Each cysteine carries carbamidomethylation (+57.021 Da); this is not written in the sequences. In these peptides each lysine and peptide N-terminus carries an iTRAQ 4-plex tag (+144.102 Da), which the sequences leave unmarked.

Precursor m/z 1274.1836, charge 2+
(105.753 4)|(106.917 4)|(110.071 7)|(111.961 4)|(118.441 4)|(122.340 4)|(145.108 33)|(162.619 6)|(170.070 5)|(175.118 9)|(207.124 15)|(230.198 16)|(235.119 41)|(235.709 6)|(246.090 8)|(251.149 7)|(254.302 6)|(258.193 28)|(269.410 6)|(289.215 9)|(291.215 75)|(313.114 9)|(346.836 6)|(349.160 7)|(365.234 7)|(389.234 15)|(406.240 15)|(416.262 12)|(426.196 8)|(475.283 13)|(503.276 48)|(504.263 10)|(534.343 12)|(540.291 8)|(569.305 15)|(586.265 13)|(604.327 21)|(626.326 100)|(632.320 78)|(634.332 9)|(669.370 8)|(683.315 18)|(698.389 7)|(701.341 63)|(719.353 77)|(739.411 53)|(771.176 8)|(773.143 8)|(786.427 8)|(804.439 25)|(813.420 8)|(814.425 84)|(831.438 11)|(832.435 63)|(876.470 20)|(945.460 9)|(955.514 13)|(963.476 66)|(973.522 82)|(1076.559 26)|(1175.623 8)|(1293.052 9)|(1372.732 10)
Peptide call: LMNESLMLVTALNPHIGYDK - near certain, 99%
Modified residues: only the fixed ones
Elemental formula: C108[13C]6H187N27[15N]2O32S2
Mass error: +1.8 ppm
Share of listed intensity explained: 83%
Bonds covered: 16 of 19
Precursor neutral mass: 2546.353 Da
Ions assigned:
(105.753 4) <unknown>|(106.917 4) <unknown>|(110.071 7) <imm H>|(111.961 4) <unknown>|(118.441 4) <unknown>|(122.340 4) <unknown>|(145.108 33) <whole tag>|(162.619 6) <unknown>|(170.070 5) <unknown>|(175.118 9) <unknown>|(207.124 15) <int(PH-CO)>|(230.198 16) <a1>|(235.119 41) <int(PH)>|(235.709 6) <unknown>|(246.090 8) <int(MN)>|(251.149 7) <int(HI)>|(254.302 6) <unknown>|(258.193 28) <b1>|(269.410 6) <unknown>|(289.215 9) <unknown>|(291.215 75) <y1>|(313.114 9) <unknown>|(346.836 6) <unknown>|(349.160 7) <int(NPH)>|(365.234 7) <unknown>|(389.234 15) <b2>|(406.240 15) <y2>|(416.262 12) <unknown>|(426.196 8) <unknown>|(475.283 13) <a3>|(503.276 48) <b3>|(504.263 10) <unknown>|(534.343 12) <unknown>|(540.291 8) <unknown>|(569.305 15) <y3>|(586.265 13) <unknown>|(604.327 21) <a4>|(626.326 100) <y4>|(632.320 78) <b4>|(634.332 9) <unknown>|(669.370 8) <unknown>|(683.315 18) <int(PHIGYD)>|(698.389 7) <unknown>|(701.341 63) <b5-H2O>|(719.353 77) <b5>|(739.411 53) <y5>|(771.176 8) <unknown>|(773.143 8) <unknown>|(786.427 8) <unknown>|(804.439 25) <a6>|(813.420 8) <unknown>|(814.425 84) <b6-H2O>|(831.438 11) <unknown>|(832.435 63) <b6>|(876.470 20) <y6>|(945.460 9) <b7-H2O>|(955.514 13) <y7-H2O>|(963.476 66) <b7>|(973.522 82) <y7>|(1076.559 26) <b8>|(1175.623 8) <b9>|(1293.052 9) <unknown>|(1372.732 10) <y11>

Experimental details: The sample under study is from Mus musculus. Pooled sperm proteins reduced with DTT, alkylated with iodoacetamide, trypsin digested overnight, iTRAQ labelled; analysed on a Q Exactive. Sample details: material: sperm; itraq mix: Cmtm4 knockout and wild type. Digest: trypsin. The mass spectrometer used for acquisition was Q Exactive.